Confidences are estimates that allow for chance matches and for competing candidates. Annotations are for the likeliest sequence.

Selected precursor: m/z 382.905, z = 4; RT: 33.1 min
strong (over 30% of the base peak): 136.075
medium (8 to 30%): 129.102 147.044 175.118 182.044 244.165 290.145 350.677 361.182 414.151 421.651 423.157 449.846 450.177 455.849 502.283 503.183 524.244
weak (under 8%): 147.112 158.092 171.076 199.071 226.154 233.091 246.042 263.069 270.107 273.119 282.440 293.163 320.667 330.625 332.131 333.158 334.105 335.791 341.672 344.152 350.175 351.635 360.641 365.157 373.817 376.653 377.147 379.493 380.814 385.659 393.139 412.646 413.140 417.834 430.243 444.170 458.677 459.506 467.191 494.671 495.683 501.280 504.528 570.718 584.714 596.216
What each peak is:
136.08	imm. Y
455.85	y(11)(3+)
175.12	y(1)
290.15	y(2)
503.18	b(8)(2+)
361.18	y(3)
423.16	y(7)(2+)
524.24	y(4)
414.15	y(7)-18(2+)
417.83	y(10)(3+)
494.67	b(8)-17(2+)
273.12	y(2)-17
393.14	b(3)
379.49	y(9)(3+)
495.68	y(8)-18(2+)
344.15	y(3)-17
584.71	b(9)(2+)
158.09	y(1)-17
Best hit: YNDKYPADYADR with a calcium ion in place of two protons (+37.947 Da); the site is not settled
Probability correct: 90%
Observed mass: 1527.591 Da

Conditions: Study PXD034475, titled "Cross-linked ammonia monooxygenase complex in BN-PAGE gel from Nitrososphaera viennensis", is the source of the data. Biological source: Nitrososphaera viennensis EN76. Sample conditions: strain: EN76; material: membrane protein complex (ammonia monooxygenase band); treatment: DSSO cross-linking; medium: freshwater medium with ammonium chloride and pyruvate, continuous culture; extract: DDM membrane extract, BN-PAGE band 7. Enzymatic digestion was performed using trypsin. The instrument was Q Exactive HF, and the fragmentation method was HCD.